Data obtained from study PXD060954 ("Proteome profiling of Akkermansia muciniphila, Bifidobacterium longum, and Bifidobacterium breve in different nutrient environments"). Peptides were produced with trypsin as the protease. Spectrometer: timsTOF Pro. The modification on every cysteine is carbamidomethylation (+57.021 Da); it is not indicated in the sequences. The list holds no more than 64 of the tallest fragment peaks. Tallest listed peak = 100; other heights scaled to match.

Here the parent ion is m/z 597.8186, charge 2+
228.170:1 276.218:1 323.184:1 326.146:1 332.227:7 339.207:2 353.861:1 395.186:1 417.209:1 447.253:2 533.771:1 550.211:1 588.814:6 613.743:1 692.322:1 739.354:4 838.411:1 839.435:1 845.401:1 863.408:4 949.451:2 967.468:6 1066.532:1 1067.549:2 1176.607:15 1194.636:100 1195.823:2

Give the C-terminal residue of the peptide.
Lysine, symbol K.

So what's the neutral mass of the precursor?
1193.623 Da [(m/z − 1.00728) × 2].

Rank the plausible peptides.
KVEVEYDGKK
Probability: 99%

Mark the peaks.
228.17: b2 | 332.23: y3 | 447.25: y4 | 533.77: y9²⁺ | 588.81: parent-H2O²⁺ | 739.35: y6 | 845.40: b7-H2O | 863.41: b7 | 949.45: y8-H2O | 967.47: y8 | 1066.53: y9

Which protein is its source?
DNA gyrase subunit B (gyrB, B2URM5), residues 267 to 276.

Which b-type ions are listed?
b2 and b7.